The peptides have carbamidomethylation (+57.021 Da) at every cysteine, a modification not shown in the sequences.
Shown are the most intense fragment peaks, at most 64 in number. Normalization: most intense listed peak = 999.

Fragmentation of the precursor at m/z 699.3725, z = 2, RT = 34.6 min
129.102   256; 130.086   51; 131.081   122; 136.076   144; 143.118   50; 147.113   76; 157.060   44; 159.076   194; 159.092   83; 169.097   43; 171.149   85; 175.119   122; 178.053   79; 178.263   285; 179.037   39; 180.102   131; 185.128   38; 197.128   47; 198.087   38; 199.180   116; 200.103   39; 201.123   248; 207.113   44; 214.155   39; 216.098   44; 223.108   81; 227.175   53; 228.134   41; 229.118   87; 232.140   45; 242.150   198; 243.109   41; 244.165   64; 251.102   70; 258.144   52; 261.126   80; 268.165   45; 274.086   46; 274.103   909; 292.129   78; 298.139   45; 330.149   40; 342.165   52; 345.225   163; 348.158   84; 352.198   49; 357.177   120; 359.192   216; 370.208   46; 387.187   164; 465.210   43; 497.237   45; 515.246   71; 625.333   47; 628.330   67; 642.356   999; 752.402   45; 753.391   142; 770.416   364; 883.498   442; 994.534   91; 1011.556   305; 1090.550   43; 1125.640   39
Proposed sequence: SADIQLQPAELGR (confidence 0.99)
Mods: none; Calculated monoisotopic mass: 1396.7310 Da; Precursor error: -0.4 ppm; Bond coverage: 9 of 12; Neutral mass: 1396.730 Da; Order not shown by the fragments: S1-A2, P8-E10
Interpreted peaks:
129.102   256 [?]; 130.086   51 [?]; 131.081   122 [a2]; 136.076   144 [?]; 143.118   50 [?]; 147.113   76 [?]; 157.060   44 [?]; 159.076   194 [b2]; 159.092   83 [?]; 169.097   43 [internal PA]; 171.149   85 [?]; 175.119   122 [y1]; 178.053   79 [?]; 178.263   285 [?]; 179.037   39 [?]; 180.102   131 [?]; 185.128   38 [?]; 197.128   47 [?]; 198.087   38 [?]; 199.180   116 [?]; 200.103   39 [?]; 201.123   248 [internal DI-CO]; 207.113   44 [?]; 214.155   39 [internal IQ-CO]; 216.098   44 [?]; 223.108   81 [?]; 227.175   53 [?]; 228.134   41 [?]; 229.118   87 [internal DI]; 232.140   45 [y2]; 242.150   198 [internal IQ]; 243.109   41 [?]; 244.165   64 [?]; 251.102   70 [?]; 258.144   52 [?]; 261.126   80 [?]; 268.165   45 [?]; 274.086   46 [?]; 274.103   909 [b3]; 292.129   78 [?]; 298.139   45 [internal PAE]; 330.149   40 [?]; 342.165   52 [?]; 345.225   163 [y3]; 348.158   84 [?]; 352.198   49 [?]; 357.177   120 [internal DIQ]; 359.192   216 [a4]; 370.208   46 [internal QLQ]; 387.187   164 [b4]; 465.210   43 [?]; 497.237   45 [b5-H2O]; 515.246   71 [b5]; 625.333   47 [y6-NH3]; 628.330   67 [b6]; 642.356   999 [y6]; 752.402   45 [y7-H2O]; 753.391   142 [y7-NH3]; 770.416   364 [y7]; 883.498   442 [y8]; 994.534   91 [y9-NH3]; 1011.556   305 [y9]; 1090.550   43 [?]; 1125.640   39 [?]

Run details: The sample was digested using trypsin. Acquisition: HCD on Orbitrap Fusion Lumos.